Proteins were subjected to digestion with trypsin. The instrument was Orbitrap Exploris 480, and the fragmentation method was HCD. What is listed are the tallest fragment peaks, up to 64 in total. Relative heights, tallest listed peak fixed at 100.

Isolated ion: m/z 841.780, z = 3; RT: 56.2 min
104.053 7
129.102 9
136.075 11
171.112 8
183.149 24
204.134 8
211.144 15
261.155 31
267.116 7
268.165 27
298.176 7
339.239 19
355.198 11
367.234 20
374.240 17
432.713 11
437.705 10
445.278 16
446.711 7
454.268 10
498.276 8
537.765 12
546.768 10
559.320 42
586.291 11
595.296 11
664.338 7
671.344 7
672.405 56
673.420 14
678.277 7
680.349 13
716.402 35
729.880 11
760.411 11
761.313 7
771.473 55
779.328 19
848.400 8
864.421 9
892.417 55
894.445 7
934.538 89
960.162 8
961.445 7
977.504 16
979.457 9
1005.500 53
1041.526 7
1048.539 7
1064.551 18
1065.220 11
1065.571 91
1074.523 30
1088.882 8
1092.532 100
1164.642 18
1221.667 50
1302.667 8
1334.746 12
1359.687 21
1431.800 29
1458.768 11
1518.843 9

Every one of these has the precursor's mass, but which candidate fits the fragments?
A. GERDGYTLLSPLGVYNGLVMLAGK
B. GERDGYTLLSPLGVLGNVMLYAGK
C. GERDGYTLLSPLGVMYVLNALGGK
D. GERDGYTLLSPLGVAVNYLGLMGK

The answer is C. Matched b and y ions: 21 for A, 21 for B, 28 for C and 21 for D.

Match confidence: almost certain
What each peak is:
104.053,immonium M
129.102,y1-18
136.075,immonium Y
171.112,internal-LG
183.149,internal-PL-28
204.134,y2
211.144,internal-PL
261.155,y3
268.165,internal-PLG
298.176,internal-LSP
355.198,internal-SPLG
367.234,internal-PLGV
374.240,y4
437.705,b8-18^2+
445.278,y5
446.711,b8^2+
498.276,internal-PLGVM
537.765,b10-18^2+
546.768,b10^2+
559.320,y6
586.291,b11-18^2+
595.296,b11^2+
671.344,b13-18^2+
672.405,y7
678.277,b6
680.349,b13^2+
716.402,y14^2+
729.880,b14^2+
761.313,b7-18
771.473,y8
779.328,b7
864.421,a8
892.417,b8
934.538,y9
977.504,a9
1005.500,b9
1048.539,y10-17
1065.571,y10
1074.523,b10-18
1092.532,b10
1164.642,y11
1221.667,y12
1302.667,b12
1334.746,y13
1359.687,b13
1431.800,y14
1458.768,b14
1518.843,y15